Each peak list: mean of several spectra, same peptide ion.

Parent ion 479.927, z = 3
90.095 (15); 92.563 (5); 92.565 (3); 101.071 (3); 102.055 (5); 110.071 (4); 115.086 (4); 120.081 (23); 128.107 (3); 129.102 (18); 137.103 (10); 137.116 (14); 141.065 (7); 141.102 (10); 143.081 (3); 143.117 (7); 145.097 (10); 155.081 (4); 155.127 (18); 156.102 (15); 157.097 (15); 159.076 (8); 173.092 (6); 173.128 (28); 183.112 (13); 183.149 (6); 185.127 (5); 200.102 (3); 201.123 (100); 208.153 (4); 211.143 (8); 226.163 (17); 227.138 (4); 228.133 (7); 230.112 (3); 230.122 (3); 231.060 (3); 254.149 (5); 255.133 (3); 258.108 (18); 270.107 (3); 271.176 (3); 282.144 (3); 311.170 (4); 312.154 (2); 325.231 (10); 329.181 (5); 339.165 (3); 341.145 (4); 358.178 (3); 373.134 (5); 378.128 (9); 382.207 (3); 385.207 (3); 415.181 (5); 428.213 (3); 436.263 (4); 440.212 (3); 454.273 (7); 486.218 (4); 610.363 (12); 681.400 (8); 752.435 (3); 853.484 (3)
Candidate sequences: {"DIADAVTAAGVEVAK[Label:13C(6)15N(2)]": "99%"}
Mods: a heavy SILAC label on K15
Calculated mass: 1436.7602 Da
Share of listed intensity explained: 45%
Bond coverage: 10 of 14
Residues the ladder does not order: D1-D4, G10-V11
Fragment assignments: 201.123 [a(2)] | 155.127 [y(1)] | 258.108 [internal ADA] | 226.163 [y(2)] | 137.116 [y(1)-H2O] | 610.363 [y(6)] | 325.231 [y(3)] | 681.400 [y(7)] | 454.273 [y(4)] | 228.133 [internal AGV] | 415.181 [b(4)] | 102.055 [imm. E] | 436.263 [y(4)-H2O] | 486.218 [b(5)] | 208.153 [y(2)-H2O] | 752.435 [y(8)] | 853.484 [y(9)] | 200.102 [internal AAG] | 385.207 [internal GVEV] | 282.144 [b(3)-H2O]

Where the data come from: Source organism: Escherichia coli. Tandem mass spectra were obtained by HCD.